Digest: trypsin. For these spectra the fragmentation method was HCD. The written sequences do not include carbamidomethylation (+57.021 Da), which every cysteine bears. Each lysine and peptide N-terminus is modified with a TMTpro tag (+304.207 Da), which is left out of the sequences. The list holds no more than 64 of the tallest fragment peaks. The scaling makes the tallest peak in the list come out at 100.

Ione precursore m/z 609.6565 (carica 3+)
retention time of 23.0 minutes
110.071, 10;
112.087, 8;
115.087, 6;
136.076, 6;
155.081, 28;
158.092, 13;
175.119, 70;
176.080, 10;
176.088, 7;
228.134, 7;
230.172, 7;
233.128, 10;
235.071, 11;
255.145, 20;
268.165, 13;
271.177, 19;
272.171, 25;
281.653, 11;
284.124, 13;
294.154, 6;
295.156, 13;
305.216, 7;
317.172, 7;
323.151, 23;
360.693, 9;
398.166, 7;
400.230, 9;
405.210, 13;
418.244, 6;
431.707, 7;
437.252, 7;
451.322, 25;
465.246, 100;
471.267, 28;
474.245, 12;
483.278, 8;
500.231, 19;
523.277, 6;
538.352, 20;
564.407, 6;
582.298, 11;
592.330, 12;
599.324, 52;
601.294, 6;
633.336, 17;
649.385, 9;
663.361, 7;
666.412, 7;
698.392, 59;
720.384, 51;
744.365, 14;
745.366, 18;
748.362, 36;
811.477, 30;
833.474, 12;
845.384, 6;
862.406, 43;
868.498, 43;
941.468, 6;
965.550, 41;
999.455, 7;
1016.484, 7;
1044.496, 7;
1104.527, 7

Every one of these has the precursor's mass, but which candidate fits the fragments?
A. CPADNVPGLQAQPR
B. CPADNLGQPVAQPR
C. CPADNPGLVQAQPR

C

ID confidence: 0.99
Marked peaks: 112.087 [immonium R-NH3]; 155.081 [int(PG)]; 158.092 [y1-NH3]; 175.119 [y1]; 228.134 [int(VQ)]; 255.145 [y2-NH3]; 268.165 [int(PGL)]; 272.171 [y2]; 284.124 [int(PAD)]; 305.216 [whole tag]; 398.166 [int(PADN)]; 400.230 [y3]; 437.252 [a1]; 465.246 [b1]; 471.267 [y4]; 483.278 [y9²⁺]; 582.298 [y5-NH3]; 599.324 [y5]; 633.336 [b3]; 698.392 [y6]; 748.362 [b4]; 811.477 [y7]; 845.384 [b5-NH3]; 862.406 [b5]; 868.498 [y8]; 965.550 [y9]; 999.455 [b7-NH3]; 1016.484 [b7]